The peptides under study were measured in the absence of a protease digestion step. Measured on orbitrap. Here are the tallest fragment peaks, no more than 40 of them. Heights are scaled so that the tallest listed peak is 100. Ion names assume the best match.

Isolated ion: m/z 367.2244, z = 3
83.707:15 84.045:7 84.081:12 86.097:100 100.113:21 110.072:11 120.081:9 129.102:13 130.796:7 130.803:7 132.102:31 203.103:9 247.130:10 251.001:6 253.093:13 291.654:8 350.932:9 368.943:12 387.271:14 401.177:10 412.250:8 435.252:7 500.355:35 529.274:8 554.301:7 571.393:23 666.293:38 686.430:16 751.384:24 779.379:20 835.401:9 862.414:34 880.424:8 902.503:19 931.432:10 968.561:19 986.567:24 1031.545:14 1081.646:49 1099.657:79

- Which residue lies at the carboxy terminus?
  L/I = leucine or isoleucine.

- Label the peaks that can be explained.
  immonium E-H2O = 84.045 | immonium K-NH3 = 84.081 | immonium L/I = 86.097 | y1 = 132.102 | b5-H2O++ = 291.654 | y3 = 387.271 | b3 = 401.177 | b7++ = 435.252 | y4 = 500.355 | b4 = 529.274 | y5 = 571.393 | b8 = 968.561 | p = 1099.657

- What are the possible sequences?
  ERDKALRVL
Reliability: 99%

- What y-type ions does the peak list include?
  y1, y3, y4 and y5.

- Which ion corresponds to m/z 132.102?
  You are looking at y1 at m/z 132.102, which corresponds to the last residue (L), charge 1+.